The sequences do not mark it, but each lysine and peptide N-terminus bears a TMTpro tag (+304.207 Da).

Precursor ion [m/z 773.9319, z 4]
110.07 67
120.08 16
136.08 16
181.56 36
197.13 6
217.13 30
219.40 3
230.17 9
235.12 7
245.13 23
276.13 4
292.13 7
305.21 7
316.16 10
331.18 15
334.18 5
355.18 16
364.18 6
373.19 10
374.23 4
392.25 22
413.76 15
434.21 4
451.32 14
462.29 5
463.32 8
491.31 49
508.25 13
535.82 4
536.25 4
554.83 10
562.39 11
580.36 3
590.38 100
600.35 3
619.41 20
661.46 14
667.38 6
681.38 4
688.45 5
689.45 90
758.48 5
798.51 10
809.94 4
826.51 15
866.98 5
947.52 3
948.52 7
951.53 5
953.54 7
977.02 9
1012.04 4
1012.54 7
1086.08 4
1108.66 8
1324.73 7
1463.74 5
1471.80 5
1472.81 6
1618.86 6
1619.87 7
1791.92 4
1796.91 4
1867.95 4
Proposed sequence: SVVVHPFAGYLFFTDWFRPAK
Confidence in the match: 99%
Calculated mass: 3091.6933 Da
Explained intensity: 78%
Neutral mass: 3091.698 Da
Peak annotations: immonium H at 110.07 | immonium F at 120.08 | immonium Y at 136.08 | int. PF-CO at 217.13 | int. HP at 235.12 | int. PF at 245.13 | int. FAG at 276.13 | int. AGY at 292.13 | tag ion at 305.21 | int. PFA at 316.16 | int. GYL at 334.18 | int. PFAG at 373.19 | b1+ at 392.25 | b5++ at 413.76 | y1+ at 451.32 | b6++ at 462.29 | a2+ at 463.32 | b2+ at 491.31 | b7++ at 535.82 | int. PFAGY at 536.25 | y6++ at 554.83 | a3+ at 562.39 | b3+ at 590.38 | y3+ at 619.41 | a4+ at 661.46 | b10++ at 681.38 | b4+ at 689.45 | y4-NH3+ at 758.48 | a5+ at 798.51 | y10++ at 809.94 | b5+ at 826.51 | y14++ at 1012.04 | y14++ 13C at 1012.54 | y6+ at 1108.66 | y8+ at 1324.73 | y9+ at 1471.80 | y9+ 13C at 1472.81 | y10+ at 1618.86 | y10+ 13C at 1619.87

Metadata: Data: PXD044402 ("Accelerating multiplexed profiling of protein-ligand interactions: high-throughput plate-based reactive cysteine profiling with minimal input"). This sample is of Homo sapiens origin. The sample: strain: HEK293T; material: cell lysate; extract: DBIA-labelled cysteine peptides, streptavidin enrichment. Enzyme: trypsin. Which instrument and fragmentation? Orbitrap Eclipse and HCD.